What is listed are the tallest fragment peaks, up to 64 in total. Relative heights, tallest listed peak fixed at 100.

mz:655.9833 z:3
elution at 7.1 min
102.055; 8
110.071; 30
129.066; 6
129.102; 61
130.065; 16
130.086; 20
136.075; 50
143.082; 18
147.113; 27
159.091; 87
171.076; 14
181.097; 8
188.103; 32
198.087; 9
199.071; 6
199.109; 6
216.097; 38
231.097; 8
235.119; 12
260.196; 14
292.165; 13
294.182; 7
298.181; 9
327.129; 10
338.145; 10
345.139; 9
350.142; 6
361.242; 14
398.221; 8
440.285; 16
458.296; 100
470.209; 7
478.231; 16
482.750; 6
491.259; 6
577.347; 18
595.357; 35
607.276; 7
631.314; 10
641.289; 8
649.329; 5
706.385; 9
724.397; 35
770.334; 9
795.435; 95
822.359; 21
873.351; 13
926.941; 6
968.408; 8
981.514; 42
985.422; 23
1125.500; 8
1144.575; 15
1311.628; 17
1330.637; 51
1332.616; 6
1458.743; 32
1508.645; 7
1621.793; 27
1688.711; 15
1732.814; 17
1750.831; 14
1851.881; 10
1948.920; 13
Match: NTEYKGEYWAEHPTIK
Estimated probability: 0.99
Modifications: none
Error: +0.6 ppm
Share of listed intensity explained: 86%
Precursor neutral mass: 1964.928 Da
Fragment matches:
mz,ion
147.113,y1
260.196,y2
361.242,y3
458.296,y4
595.357,y5
298.181,y5^2+
724.397,y6
795.435,y7
398.221,y7^2+
981.514,y8
491.259,y8^2+
1144.575,y9
1330.637,y11
1458.743,y12
1621.793,y13
1750.831,y14
1851.881,y15
216.097,b2
345.139,b3
822.359,b7
985.422,b8
1508.645,b12
129.102,y1-H2O
130.086,y1-NH3
440.285,y4-H2O
577.347,y5-H2O
706.385,y6-H2O
482.750,y8-NH3^2+
1732.814,y14-H2O
198.087,b2-H2O
199.071,b2-NH3
327.129,b3-H2O
968.408,b8-NH3
1688.711,b14-H2O
188.103,a2
181.097,PT-H2O internal
199.109,PT internal
231.097,TE internal
235.119,HP internal
292.165,YK internal
338.145,AEH internal
478.231,EYKG internal
102.055,Imm-E
110.071,Imm-H
136.075,Imm-Y
159.091,Imm-W

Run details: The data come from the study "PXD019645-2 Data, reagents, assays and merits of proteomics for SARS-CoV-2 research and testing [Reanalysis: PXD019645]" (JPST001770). Protein digestion was performed with trypsin. Note that the instrument was Orbitrap Fusion Lumos.